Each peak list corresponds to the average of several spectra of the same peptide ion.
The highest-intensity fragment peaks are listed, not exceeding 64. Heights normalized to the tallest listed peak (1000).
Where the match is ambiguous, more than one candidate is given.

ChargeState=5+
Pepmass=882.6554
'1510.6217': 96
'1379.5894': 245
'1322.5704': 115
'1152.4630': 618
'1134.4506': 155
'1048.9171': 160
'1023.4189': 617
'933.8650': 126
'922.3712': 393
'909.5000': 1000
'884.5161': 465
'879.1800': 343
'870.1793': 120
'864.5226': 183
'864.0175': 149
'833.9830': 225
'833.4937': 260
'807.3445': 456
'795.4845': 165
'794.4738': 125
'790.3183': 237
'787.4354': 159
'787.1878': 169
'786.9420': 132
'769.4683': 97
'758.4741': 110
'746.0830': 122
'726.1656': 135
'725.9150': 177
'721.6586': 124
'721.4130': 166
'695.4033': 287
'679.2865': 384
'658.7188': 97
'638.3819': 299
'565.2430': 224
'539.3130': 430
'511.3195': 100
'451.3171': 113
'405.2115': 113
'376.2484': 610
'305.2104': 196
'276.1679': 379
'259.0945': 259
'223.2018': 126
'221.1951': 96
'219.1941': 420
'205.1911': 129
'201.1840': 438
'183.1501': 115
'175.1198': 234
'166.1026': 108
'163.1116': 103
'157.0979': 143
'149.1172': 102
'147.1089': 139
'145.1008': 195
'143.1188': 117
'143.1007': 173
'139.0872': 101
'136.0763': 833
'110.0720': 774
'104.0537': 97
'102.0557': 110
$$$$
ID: [+304.2054]-AYVGVDPVK[+304.2054]EPIPVRPTAHYTMGGIETDQNC[+57.0215]ETR (confident)
Modified residues: an iTRAQ 8-plex tag on the N-terminus, an iTRAQ 8-plex tag on K9 and carbamidomethylation on C31; Formula: C178[13C]14H306N52[15N]2O60S2; Calculated monoisotopic mass: 4408.2405 Da; Explained intensity: 67%; Cleavages seen: 23 of 33; Order not shown by the fragments: P7-K9, P11-A18, Y20-T21
Fragment assignments: 102.0557 E immonium, 104.0537 M immonium, 110.0720 H immonium, 136.0763 Y immonium, 157.0979 internal VG, 175.1198 y1, 276.1679 y2, 305.2104 whole tag, 376.2484 b1, 405.2115 y3, 511.3195 a2, 539.3130 b2, 565.2430 y4, 638.3819 b3, 679.2865 y5, 695.4033 b4, 758.4741 internal PVK[+304.2054]E, 769.4683 b9(2+), 790.3183 y6-NH3, 794.4738 b5, 807.3445 y6, 833.4937 b18(3+), 833.9830 b10(2+), 879.1800 b19(3+), 909.5000 b6, 922.3712 y7, 1023.4189 y8, 1048.9171 b24(3+), 1134.4506 y9-H2O, 1152.4630 y9, 1322.5704 y11, 1379.5894 y12, 1510.6217 y13

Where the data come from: The sample derives from Escherichia coli. Frag. method: HCD.